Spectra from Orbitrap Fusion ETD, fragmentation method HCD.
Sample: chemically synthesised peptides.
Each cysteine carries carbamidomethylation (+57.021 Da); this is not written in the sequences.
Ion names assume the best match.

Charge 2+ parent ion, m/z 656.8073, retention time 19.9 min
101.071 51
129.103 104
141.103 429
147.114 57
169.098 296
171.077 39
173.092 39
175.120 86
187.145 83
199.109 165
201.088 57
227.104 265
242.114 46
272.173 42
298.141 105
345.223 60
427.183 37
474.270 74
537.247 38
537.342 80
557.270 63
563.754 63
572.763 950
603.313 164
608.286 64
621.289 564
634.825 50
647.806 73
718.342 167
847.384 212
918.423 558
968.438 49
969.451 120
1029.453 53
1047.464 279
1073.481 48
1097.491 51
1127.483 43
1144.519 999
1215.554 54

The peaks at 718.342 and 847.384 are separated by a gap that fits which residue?
Subtraction gives 129.042, which matches the residue mass of glutamate (E) (129.043).

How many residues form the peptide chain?
Length: 12 residues.

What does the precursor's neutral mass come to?
1311.600 Da, i.e. (m/z − 1.00728) × 2.

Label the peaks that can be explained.
- y1 +R, 175.120
- y3 +VA, 345.223
- y4 +E, 474.270
- y5 +E, 603.313
- y6 +D, 718.342
- y7 +E, 847.384
- y8 +A, 918.423
- y9 +E, 1047.464
- y10 +P, 1144.519
- y10^2, 572.763
- y11 +A, 1215.554
- y11^2, 608.286
- b2 +PA, 169.098
- y9-H2O, 1029.453
- y10-NH3, 1127.483
- y10-H2O^2, 563.754
- a2, 141.103
- precursor-H2O^2, 647.806
- EA-CO internal, 173.092
- PE-CO internal, 199.109
- EA internal, 201.088
- PE internal, 227.104
- APE internal, 298.141
- PEAE internal, 427.183

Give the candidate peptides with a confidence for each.
PAPEAEDEEVAR (prob. 0.99)

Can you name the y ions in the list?
y1, y3, y4, y5, y6, y7, y8, y9, y10 and y11.

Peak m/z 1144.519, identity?
Ion y10 is the peak at m/z 1144.519: the last 10 residues (PEAEDEEVAR), charge 1+.